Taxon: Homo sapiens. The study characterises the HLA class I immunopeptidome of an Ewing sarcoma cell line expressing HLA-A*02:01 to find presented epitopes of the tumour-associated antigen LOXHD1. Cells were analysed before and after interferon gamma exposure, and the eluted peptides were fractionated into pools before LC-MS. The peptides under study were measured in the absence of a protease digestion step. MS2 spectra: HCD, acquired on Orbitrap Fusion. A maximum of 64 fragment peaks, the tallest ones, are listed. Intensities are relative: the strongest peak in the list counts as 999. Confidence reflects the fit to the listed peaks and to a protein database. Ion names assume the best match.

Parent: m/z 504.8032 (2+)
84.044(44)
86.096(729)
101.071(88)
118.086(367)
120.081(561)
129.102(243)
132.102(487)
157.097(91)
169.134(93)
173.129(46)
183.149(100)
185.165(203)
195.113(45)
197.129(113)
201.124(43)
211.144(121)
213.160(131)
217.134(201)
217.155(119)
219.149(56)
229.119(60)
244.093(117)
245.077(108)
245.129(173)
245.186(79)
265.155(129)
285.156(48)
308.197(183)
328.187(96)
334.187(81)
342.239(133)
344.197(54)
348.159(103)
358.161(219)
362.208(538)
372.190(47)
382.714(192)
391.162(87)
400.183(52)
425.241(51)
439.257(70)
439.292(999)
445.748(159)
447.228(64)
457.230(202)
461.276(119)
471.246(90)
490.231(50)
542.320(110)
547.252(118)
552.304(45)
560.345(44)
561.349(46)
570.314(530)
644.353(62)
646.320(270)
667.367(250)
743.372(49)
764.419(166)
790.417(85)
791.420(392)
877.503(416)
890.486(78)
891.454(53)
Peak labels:
439.292,y4
86.096,immonium L/I
570.314,b5
132.102,y1
877.503,b8
667.367,b6
358.161,internal LDE
185.165,a2
457.230,b4
308.197,internal LPP
764.419,b7
342.239,y3
213.160,b2
211.144,internal LP
542.320,a5
245.077,internal DE
183.149,internal LP-CO
328.187,b3
471.246,internal LDEL
245.186,y2
229.119,internal LD
195.113,internal PP
552.304,b5-H2O
84.044,immonium E-H2O
201.124,internal LD-CO
Leading candidate: VLDELPPLI
Reliability: very high
PTMs: none
Calculated mass: 1007.5903 Da
Precursor error: +1.5 ppm
Matched intensity: 51%
Bonds covered: 7 of 8
Protein: Cullin-associated NEDD8-dissociated protein 1 (CAND1, Q86VP6)
Residues: 693-701
Species: Homo sapiens
Probably mixed in: GVQDFVPFV/2 at m/z 504.26, with y1 118.086, b2 157.097, y2 265.155, b3 285.156, y3 362.208, b4 400.183, y4 461.276, b5 547.252, b6 646.320, b7 743.372